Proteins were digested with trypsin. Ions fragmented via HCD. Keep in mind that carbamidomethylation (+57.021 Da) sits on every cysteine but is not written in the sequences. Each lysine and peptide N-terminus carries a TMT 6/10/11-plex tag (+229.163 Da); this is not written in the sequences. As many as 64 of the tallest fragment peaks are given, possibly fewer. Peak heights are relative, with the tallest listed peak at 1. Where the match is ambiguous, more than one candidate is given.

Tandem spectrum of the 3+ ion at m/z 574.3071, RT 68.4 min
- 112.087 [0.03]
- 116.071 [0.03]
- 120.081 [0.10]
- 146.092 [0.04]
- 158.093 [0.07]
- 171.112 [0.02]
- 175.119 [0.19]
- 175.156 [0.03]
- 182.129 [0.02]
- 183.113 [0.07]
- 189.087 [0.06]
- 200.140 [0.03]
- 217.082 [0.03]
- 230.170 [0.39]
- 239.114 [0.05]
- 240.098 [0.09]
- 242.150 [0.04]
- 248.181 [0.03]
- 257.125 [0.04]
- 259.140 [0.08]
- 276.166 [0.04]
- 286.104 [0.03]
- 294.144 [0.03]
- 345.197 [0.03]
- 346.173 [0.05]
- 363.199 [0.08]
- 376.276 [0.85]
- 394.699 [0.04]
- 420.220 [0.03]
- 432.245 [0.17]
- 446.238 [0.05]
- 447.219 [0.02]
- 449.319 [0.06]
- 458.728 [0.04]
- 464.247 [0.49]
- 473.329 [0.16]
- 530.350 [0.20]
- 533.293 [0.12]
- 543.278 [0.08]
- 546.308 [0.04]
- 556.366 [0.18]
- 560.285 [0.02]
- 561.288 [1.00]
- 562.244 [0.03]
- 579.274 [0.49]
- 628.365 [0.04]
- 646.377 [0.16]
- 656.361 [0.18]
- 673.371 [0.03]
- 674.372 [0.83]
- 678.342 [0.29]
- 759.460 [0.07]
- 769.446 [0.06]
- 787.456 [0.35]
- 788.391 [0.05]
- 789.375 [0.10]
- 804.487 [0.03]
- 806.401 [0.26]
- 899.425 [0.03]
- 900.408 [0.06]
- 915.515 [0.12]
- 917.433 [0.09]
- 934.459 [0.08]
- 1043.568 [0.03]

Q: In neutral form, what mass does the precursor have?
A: 1719.899 Da, calculated as (m/z − 1.00728) × 3.

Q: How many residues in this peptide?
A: Length: 12 residues.

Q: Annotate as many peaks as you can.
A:
mz,ion
175.119,y1
276.166,y2
363.199,y3
464.247,y4
579.274,y5
678.342,y6
806.401,y7
934.459,y8
432.245,b1
561.288,b2
674.372,b3
787.456,b4
915.515,b5
1043.568,b6
158.093,y1-NH3
259.140,y2-NH3
346.173,y3-NH3
446.238,y4-H2O
447.219,y4-NH3
562.244,y5-NH3
788.391,y7-H2O
789.375,y7-NH3
394.699,y7-H2O²⁺
917.433,y8-NH3
458.728,y8-H2O²⁺
543.278,b2-H2O
656.361,b3-H2O
769.446,b4-H2O
533.293,a2
646.377,a3
759.460,a4
189.087,TS internal
217.082,DT internal
242.150,LQ internal
257.125,QQ internal
112.087,immonium R-NH3
230.170,whole tag

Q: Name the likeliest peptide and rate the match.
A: W(+15.99)ELLQQVDTSTR
Assignment confidence: high

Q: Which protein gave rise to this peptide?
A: Keratin, type II cytoskeletal 1 (KRT1, P04264), residues 212 to 223.